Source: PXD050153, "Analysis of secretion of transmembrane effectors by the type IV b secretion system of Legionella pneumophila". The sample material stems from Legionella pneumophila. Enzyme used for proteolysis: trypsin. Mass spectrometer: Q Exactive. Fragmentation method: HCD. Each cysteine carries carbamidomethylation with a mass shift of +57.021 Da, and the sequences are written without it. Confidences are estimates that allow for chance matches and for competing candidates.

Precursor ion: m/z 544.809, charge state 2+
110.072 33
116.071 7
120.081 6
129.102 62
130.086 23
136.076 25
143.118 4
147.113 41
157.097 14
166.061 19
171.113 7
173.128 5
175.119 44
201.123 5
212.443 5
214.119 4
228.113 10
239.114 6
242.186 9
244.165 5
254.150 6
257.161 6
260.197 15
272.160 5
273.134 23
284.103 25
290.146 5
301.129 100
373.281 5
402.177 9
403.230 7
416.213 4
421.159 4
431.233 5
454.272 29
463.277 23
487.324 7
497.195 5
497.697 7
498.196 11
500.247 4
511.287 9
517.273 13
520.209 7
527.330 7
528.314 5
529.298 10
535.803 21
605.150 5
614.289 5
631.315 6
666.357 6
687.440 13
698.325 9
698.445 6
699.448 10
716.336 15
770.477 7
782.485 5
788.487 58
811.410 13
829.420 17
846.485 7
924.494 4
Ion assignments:
147.113: y1
260.197: y2
373.281: y3
487.324: y4
244.165: y4^2+
687.440: y6
788.487: y7
463.277: y8^2+
301.129: b2
402.177: b3
716.336: b6
829.420: b7
129.102: y1-18
130.086: y1-17
242.186: y2-18
770.477: y7-18
454.272: y8-18^2+
698.325: b6-18
811.410: b7-18
924.494: b8-18
273.134: a2
535.803: prec-18^2+
173.128: int(TV-28)
201.123: int(TV)
214.119: int(VN)
239.114: int(HT)
416.213: int(TTVN)
110.072: Imm-H
136.076: Imm-Y
Proposed peptide: YHTTVNLIK (99%)
PTMs: none; Monoisotopic mass: 1087.6026 Da; Explained intensity: 66%; Bonds covered: 7 of 8; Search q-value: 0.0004; Precursor neutral mass: 1087.603 Da